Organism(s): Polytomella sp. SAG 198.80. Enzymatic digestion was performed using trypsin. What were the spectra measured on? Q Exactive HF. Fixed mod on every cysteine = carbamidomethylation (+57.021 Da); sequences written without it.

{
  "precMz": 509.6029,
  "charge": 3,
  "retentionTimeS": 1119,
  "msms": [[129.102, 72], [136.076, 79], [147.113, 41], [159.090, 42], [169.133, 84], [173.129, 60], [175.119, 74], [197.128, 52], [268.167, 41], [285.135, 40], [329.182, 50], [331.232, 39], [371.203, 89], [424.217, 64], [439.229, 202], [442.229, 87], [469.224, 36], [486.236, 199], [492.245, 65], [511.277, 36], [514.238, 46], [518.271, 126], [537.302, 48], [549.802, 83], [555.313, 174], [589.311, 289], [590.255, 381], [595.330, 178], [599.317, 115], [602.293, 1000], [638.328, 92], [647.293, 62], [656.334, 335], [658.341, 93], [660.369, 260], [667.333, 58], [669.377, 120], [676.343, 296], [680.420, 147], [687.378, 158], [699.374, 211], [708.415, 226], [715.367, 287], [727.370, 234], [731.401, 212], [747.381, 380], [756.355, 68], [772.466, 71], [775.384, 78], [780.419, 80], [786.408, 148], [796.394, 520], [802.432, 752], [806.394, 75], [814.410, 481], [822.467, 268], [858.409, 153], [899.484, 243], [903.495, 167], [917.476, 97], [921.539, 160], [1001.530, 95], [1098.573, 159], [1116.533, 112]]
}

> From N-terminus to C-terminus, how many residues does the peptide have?
The peptide is 15 residues long.

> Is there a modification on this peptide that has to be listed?
No.

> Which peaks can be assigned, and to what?
129.102  y1-18
147.113  y1
371.203  y3
518.271  y4
537.302  b6-18
555.313  b6
589.311  y5
638.328  b13-18(2+)
658.341  y6-18
676.343  y6
747.381  y7
780.419  b8
858.409  y8-17
1116.533  y11

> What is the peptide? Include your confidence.
- IPSLSGPQASAFHSK: high

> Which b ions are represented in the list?
b6 and b8.

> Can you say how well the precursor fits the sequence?
Computed m/z 509.6036, giving -1.3 ppm error.

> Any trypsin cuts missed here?
None present.

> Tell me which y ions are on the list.
y1, y3, y4, y5, y6, y7 and y11.